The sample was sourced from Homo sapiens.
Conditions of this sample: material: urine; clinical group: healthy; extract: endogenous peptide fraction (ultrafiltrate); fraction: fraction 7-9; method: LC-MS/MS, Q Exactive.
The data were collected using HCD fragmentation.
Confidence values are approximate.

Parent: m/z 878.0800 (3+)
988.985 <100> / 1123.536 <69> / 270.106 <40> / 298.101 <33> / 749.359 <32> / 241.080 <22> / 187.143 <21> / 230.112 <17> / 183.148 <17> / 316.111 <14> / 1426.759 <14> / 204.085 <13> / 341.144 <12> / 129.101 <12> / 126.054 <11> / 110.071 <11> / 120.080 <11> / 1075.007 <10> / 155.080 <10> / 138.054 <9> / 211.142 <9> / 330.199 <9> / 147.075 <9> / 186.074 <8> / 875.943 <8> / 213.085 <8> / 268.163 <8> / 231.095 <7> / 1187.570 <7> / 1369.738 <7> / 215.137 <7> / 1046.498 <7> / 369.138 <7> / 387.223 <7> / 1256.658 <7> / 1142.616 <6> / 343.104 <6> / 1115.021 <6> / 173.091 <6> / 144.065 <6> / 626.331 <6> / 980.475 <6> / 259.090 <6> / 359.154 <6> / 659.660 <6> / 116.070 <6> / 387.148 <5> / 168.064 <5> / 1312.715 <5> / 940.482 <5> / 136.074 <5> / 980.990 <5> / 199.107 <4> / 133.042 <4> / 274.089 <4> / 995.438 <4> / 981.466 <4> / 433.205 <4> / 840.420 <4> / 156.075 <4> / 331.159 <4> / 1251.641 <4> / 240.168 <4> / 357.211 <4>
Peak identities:
ion	m/z
y10	1251.641
y10^2	626.331
y14^2	840.420
y15^2	875.943
y17^2	988.985
y18^2	1046.498
y19^2	1075.007
y20^2	1123.536
y22^2	1187.570
b2	259.090
b3	316.111
b4	387.148
y17-17^2	980.475
y20-17^2	1115.021
b2-18	241.080
b3-18	298.101
b4-18	369.138
a2	231.095
a4	359.154
PG internal	155.080
DP internal	213.085
PGD internal	270.106
APGD internal	341.144
Imm-H	110.071
Sequences that fit:
* EEGAPGDPEAALEDNLARIRENHE 0.90
Modified residues: none
Formula: C108H170N34O43
Calculated mass: 2631.2161 Da
Error: +0.8 ppm
Share of listed intensity explained: 55%
Backbone bonds with an ion: 9 of 23
Protein match: Mannosyl-oligosaccharide 1,2-alpha-mannosidase IA (MAN1A1, P33908)
Location: 106-129
Order taken from the database: P8-E9, A11-D14, N15-E24